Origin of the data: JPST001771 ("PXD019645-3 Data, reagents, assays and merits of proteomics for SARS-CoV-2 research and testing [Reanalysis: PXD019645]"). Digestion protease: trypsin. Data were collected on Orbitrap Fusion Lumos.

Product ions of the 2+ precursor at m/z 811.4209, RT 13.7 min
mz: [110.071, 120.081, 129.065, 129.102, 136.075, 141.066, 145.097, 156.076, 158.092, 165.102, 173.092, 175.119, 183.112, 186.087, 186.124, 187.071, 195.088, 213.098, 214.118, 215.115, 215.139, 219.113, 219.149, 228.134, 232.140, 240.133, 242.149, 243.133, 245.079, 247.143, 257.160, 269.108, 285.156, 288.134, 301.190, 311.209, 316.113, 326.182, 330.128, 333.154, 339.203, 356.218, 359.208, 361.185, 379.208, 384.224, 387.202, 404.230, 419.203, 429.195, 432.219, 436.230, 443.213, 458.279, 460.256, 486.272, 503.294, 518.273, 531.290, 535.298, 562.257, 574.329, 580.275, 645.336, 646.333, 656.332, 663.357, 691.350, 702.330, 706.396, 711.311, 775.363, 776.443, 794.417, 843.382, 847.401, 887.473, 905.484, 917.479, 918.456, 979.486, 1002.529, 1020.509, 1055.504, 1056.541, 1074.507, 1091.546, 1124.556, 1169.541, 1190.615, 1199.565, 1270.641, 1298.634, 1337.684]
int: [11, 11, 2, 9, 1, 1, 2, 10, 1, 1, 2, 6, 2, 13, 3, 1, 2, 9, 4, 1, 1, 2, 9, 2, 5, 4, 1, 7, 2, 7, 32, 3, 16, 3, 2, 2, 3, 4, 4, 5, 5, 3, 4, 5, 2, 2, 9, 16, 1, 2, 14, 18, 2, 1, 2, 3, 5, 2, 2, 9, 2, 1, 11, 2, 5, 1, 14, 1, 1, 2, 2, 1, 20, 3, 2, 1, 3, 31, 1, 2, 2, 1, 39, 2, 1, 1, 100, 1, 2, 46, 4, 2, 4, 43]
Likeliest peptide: AGGVFVADEIQVGFGR [confident, 99%]
Formula: C73H112N20O22; Precursor mass error: +0.8 ppm; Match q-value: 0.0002; Order taken from the database: A1-G2
Marked peaks: 120.081 [imm. F]; 129.065 [b2]; 158.092 [a3]; 175.119 [y1]; 186.087 [b3]; 187.071 [int AD]; 214.118 [int GGV]; 215.115 [y2-17]; 215.139 [int EI-28]; 219.149 [int VF-28]; 228.134 [int QV]; 232.140 [y2]; 242.149 [int IQ]; 243.133 [int EI]; 245.079 [int DE]; 247.143 [int VF]; 257.160 [a4]; 285.156 [b4]; 316.113 [int ADE]; 361.185 [int GGVF]; 379.208 [y3]; 404.230 [a5]; 419.203 [y4-17]; 429.195 [int ADEI]; 432.219 [b5]; 436.230 [y4]; 503.294 [a6]; 518.273 [y5-17]; 531.290 [b6]; 535.298 [y5]; 646.333 [y6-17]; 663.357 [y6]; 776.443 [y7]; 887.473 [y8-18]; 905.484 [y8]; 1020.509 [y9]; 1091.546 [y10]; 1190.615 [y11]; 1337.684 [y12]